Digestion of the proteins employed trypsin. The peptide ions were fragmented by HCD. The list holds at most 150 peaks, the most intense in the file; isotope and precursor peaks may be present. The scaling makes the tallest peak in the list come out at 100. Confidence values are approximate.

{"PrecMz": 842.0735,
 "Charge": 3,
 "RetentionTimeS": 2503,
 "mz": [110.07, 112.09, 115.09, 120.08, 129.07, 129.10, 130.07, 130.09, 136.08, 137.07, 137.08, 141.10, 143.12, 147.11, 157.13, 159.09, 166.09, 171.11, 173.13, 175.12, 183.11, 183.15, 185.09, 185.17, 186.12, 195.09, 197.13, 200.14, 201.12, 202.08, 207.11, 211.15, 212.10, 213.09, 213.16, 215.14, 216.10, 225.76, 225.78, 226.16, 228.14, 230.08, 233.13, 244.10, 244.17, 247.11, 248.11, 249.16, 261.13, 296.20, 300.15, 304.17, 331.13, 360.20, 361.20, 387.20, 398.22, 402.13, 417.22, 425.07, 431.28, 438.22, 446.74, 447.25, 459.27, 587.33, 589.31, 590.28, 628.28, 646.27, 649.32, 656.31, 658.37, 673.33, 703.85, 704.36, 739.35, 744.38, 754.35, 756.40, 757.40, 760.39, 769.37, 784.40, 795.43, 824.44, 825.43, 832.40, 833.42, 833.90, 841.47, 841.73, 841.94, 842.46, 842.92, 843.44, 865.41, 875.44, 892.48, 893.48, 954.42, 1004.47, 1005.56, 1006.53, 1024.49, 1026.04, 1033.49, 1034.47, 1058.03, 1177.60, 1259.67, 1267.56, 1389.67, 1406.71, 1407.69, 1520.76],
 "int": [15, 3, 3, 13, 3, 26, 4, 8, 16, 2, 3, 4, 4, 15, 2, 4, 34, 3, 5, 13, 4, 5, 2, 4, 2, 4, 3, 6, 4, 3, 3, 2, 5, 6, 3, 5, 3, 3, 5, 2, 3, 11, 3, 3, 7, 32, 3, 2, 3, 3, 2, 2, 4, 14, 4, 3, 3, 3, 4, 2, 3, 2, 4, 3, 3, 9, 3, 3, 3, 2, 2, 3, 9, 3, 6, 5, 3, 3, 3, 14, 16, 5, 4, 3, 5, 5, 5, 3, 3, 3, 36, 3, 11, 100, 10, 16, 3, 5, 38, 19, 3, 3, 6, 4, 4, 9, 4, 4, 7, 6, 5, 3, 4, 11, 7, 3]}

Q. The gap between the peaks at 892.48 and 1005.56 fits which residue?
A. The peaks are 113.08 apart, matching leucine or isoleucine (L/I) with residue mass 113.08.

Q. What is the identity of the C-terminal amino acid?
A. Arginine, symbol R.

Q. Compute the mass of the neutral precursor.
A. Taking the proton mass 1.00728 off the m/z and then multiplying by 3 gives 2523.199 Da.

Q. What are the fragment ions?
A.
ion	m/z
y1 +R	175.12
y4 +GNA	417.22
y6 +GI	587.33
y7 +A	658.37
y8 +H	795.43
y8++	398.22
y9 +P	892.48
y9++	446.74
y10 +I	1005.56
y12 +GD	1177.60
y12++	589.31
y15 +GGD	1406.71
y15++	703.85
y16++ +I	760.39
y21++	1033.49
b2 +VM(+15.99)	247.11
b3 +I	360.20
b4 +V	459.27
y9-NH3	875.44
y15-NH3	1389.67
y21-H2O++	1024.49
b2-CH4SO	183.11
b3-CH4SO	296.20
internal IGG	228.14
internal EIG	300.15
internal SNE	331.13
immonium H	110.07
immonium R-NH3	112.09
b2 isotope	248.11
y15++ isotope	704.36
y9 isotope	893.48

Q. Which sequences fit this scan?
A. VM(+15.99)IVDTSNEIGGDGDIPHAGIGNAR (confidence 98%)